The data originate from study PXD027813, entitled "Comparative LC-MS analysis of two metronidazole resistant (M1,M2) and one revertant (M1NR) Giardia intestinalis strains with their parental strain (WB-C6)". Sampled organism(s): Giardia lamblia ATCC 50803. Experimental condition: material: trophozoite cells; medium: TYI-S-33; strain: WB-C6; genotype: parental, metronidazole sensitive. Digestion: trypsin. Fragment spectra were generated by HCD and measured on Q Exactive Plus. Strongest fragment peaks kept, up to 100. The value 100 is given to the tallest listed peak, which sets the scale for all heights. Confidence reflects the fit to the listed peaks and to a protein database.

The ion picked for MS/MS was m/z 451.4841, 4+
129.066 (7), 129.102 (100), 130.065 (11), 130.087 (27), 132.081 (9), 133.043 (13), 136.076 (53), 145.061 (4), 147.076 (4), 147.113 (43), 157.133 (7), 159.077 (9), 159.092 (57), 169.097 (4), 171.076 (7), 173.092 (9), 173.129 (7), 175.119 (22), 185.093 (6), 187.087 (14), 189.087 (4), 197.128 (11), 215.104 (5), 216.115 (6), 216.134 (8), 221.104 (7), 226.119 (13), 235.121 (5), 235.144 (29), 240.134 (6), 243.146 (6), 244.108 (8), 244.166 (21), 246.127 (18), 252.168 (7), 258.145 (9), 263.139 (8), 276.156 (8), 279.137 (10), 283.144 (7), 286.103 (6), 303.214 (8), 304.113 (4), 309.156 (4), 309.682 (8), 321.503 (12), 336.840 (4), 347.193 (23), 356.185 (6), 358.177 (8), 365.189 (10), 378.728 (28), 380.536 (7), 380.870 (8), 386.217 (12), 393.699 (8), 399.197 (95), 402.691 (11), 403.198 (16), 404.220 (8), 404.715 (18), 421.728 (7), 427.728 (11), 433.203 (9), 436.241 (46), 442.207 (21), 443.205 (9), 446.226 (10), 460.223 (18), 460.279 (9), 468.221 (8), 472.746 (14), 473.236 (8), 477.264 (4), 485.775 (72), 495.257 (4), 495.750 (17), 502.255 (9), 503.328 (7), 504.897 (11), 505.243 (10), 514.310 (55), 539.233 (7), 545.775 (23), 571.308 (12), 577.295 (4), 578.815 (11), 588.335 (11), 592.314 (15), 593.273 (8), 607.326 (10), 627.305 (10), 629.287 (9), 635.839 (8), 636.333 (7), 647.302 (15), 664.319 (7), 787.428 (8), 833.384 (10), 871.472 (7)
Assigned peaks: {"147.113": "y1 +K", "303.214": "y2 +R", "514.310": "y4 +PN", "378.728": "y6++ +NK", "871.472": "y7 +D", "436.241": "y7++", "485.775": "y8++ +V", "578.815": "y9++ +W", "386.217": "y9+++", "607.326": "y10++ +G", "635.839": "y11++ +G", "216.134": "b2 +SK", "173.092": "b3++ +E", "446.226": "b4 +T", "647.302": "b7 +SGG", "833.384": "b8 +W", "129.102": "y1-H2O", "130.087": "y1-NH3", "427.728": "y7-NH3++", "477.264": "y8-NH3++", "215.104": "b4-NH3++", "629.287": "b7-H2O", "159.092": "immonium W"}
Rank 1: SKETSGGWVDNKPNRK 99%
Chemical formula: C76H123N25O26
Precursor mass error: +0.1 ppm
Matched intensity: 39%
Protein match: Uncharacterized protein (GL50803_00137753, A8BYT7)
Protein positions: 249-264
Observed mass: 1801.907 Da